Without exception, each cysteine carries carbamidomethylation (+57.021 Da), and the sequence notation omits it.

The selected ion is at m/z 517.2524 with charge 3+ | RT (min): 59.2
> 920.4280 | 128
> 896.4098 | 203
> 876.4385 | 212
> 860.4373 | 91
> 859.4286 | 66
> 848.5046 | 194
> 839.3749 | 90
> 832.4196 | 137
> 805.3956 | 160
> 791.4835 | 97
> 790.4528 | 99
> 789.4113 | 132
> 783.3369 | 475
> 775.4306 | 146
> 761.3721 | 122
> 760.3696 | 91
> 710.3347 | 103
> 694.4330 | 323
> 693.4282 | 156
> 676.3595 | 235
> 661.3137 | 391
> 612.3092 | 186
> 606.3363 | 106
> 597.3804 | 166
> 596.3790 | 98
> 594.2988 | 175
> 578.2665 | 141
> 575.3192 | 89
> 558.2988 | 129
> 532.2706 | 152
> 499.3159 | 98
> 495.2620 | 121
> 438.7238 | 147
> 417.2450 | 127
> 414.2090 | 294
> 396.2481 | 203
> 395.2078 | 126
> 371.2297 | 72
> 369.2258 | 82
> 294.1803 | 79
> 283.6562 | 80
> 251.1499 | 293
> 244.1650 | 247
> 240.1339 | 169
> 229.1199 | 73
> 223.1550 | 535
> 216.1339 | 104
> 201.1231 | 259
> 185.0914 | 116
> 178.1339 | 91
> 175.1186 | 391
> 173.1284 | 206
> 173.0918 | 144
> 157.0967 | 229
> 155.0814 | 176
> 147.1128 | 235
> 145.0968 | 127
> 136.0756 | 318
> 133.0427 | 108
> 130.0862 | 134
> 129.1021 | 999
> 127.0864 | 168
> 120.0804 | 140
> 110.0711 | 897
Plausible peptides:
1) ARADPTVESEEAFK	good
Mods: none
Molecular formula: C66H104N18O25
Calculated mass: 1548.7420 Da
Mass error: -4.3 ppm
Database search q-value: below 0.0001
From protein: Mortality factor 4-like protein 2 (Morf4l2, Q9R0Q4)
Protein positions: 103-116
Species: Mus musculus
Measured neutral mass: 1548.735 Da
Annotation:
120.0804,Imm-F
129.1021,y1-H2O
130.0862,y1-NH3
147.1128,y1
294.1803,y2
414.2090,b4
594.2988,b6-H2O
612.3092,b6
710.3347,y6
839.3749,y7
920.4280,y8-H2O

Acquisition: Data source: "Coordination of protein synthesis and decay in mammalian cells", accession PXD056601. Source organism: Mus musculus. Proteolysis: trypsin. Precursors were fragmented using HCD; instrument: Orbitrap Exploris 480.